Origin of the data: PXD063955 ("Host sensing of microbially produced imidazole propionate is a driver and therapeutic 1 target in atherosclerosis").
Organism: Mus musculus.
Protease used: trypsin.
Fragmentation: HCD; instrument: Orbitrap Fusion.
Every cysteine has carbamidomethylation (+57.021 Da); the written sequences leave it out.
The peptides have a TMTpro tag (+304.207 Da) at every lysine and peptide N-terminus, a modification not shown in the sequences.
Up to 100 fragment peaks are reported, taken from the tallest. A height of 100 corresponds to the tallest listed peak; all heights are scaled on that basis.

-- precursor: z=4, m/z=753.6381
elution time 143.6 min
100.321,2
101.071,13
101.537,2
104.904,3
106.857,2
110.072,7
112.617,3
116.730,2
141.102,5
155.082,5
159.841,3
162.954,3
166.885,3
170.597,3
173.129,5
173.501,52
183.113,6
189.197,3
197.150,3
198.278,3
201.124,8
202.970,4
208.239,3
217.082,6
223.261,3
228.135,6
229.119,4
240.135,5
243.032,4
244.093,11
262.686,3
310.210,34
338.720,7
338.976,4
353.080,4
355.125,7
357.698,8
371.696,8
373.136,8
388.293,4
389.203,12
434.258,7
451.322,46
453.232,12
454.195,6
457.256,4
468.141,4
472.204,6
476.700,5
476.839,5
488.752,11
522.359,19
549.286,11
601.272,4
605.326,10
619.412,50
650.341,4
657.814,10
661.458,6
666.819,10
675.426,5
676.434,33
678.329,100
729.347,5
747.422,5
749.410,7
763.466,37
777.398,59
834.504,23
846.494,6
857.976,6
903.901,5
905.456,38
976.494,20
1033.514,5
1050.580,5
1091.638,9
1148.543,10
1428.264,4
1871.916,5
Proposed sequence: EDEVQAGDTTVEDQVGTVASGPAK, high, 99%
Mods: only the fixed ones
Elemental formula: C114[13C]14H209N29[15N]4O49
Calculated mass: 3010.5228 Da
Precursor mass error: +0.2 ppm
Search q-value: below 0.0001
Protein: Leucine-rich repeat flightless-interacting protein 1 (Lrrfip1, Q3UZ39)
Residues: 409-432
Taxon: Mus musculus
Neutral mass: 3010.523 Da
Interpreted peaks:
- 101.071: immonium Q
- 155.082: internal GP
- 173.129: internal TV-CO
- 183.113: internal TV-H2O
- 201.124: internal TV
- 217.082: internal DT
- 228.135: internal VQ
- 229.119: internal EV
- 244.093: internal DQ
- 310.210: y3++
- 338.720: y4++
- 355.125: internal EDQ-H2O
- 373.136: internal EDQ
- 434.258: b1+
- 451.322: y1+
- 472.204: internal DEVQ
- 522.359: y2+
- 549.286: b2+
- 619.412: y3+
- 676.434: y4+
- 678.329: b3+
- 763.466: y5+
- 777.398: b4+
- 834.504: y6+
- 905.456: b5+
- 976.494: b6+
- 1033.514: b7+
- 1091.638: y9+
- 1148.543: b8+